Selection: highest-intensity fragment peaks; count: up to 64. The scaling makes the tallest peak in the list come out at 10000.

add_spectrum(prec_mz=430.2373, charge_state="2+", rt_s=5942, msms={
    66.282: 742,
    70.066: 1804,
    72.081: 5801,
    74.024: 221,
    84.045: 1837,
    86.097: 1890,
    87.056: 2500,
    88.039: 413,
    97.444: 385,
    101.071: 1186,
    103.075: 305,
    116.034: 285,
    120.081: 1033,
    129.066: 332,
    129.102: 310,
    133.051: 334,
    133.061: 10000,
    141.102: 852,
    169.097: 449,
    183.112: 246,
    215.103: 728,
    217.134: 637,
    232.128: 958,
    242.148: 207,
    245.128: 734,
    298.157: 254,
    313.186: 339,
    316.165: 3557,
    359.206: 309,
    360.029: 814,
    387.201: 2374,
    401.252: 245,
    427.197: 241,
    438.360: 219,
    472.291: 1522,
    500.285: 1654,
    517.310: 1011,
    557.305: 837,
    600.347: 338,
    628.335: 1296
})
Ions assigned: imm. P = 70.066, imm. V = 72.081, imm. Q-NH3 = 84.045, imm. L/I = 86.097, imm. N = 87.056, imm. Q = 101.071, y1-NH3 = 116.034, imm. F = 120.081, y1 = 133.061, a2 = 141.102, b2 = 169.097, y2-NH3 = 215.103, internal PF-CO = 217.134, y2 = 232.128, internal LQ = 242.148, internal PF = 245.128, b3-H2O = 298.157, internal ALQ = 313.186, b3 = 316.165, a4 = 359.206, b4 = 387.201, a5 = 472.291, b5 = 500.285, internal PFALQ = 557.305
Top hit: APFALQVN (99%)
Modifications: none; Molecular formula: C40H62N10O11; Calculated mass: 858.4600 Da; Precursor mass error: +0.1 ppm; Explained intensity: 85%; Bond coverage: 6 of 7; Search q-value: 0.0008; Neutral mass: 858.460 Da; Termini: one end was not made by the enzyme; Order not fixed by the main ion series: A1-P2

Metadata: Proteolysis: trypsin. The instrument used was Q Exactive Plus.